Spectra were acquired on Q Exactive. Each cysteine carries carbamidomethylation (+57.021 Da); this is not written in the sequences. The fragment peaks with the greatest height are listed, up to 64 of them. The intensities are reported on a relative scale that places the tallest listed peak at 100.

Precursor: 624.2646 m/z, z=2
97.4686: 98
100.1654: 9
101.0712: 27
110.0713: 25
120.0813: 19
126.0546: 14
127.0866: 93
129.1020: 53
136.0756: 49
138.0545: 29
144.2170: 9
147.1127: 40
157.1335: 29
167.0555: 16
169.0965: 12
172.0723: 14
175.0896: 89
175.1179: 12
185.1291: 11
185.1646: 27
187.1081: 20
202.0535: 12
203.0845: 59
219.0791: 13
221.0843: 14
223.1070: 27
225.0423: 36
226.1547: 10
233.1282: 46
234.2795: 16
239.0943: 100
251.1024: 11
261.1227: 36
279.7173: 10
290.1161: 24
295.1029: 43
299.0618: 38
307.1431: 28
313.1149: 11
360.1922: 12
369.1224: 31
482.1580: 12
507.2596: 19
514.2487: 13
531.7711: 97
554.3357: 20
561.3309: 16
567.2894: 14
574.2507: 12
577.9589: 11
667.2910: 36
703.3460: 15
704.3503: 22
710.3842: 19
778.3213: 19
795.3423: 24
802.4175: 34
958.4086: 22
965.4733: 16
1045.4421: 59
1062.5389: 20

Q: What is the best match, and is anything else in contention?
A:
1) AMSYQCSLCK, probability 99%

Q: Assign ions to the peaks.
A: 175.09 [a2], 1045.44 [y8], 203.08 [b2], 129.10 [y1-H2O], 136.08 [Imm-Y], 147.11 [y1], 667.29 [y5], 307.14 [y2], 101.07 [Imm-Q], 290.12 [b3], 795.34 [y6], 958.41 [y7], 507.26 [y4], 778.32 [y6-NH3]

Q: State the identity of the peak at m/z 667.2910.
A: The peak at m/z 667.2910 is y5: the last 5 residues (CSLCK), charge 1+.

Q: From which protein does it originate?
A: Zinc finger protein 507 (ZNF507, Q8TCN5), residues 122 to 131.

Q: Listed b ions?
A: b2 and b3.